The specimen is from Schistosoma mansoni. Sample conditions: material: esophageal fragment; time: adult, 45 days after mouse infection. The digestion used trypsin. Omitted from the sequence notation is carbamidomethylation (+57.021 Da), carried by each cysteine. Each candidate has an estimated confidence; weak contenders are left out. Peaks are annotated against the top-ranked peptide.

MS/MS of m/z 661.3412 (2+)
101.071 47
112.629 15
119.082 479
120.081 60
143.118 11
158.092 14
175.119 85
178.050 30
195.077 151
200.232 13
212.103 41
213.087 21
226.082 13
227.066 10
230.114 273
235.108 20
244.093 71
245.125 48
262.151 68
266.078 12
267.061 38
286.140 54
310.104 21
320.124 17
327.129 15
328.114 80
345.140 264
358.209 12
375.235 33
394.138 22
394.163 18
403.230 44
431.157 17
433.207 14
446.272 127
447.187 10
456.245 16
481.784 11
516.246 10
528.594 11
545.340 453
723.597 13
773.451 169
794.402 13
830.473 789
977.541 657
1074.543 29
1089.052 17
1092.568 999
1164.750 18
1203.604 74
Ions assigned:
175.119: y1
262.151: y2
375.235: y3
446.272: y4
545.340: y5
773.451: y7
830.473: y8
977.541: y9
1092.568: y10
230.114: b2
345.140: b3
158.092: y1-17
245.125: y2-17
358.209: y3-17
1203.604: y11-17
212.103: b2-18
213.087: b2-17
327.129: b3-18
328.114: b3-17
244.093: int(QD)
286.140: int(GID)
320.124: int(DFG)
433.207: int(DFGI)
101.071: Imm-Q
120.081: Imm-F
Proposed sequence: TQDFGIDVAISR
Posterior probability: 0.99
PTMs: none; Molecular formula: C57H92N16O20; Backbone bonds with an ion: 9 of 11; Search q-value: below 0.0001; Species: Schistosoma mansoni; Measured neutral mass: 1320.668 Da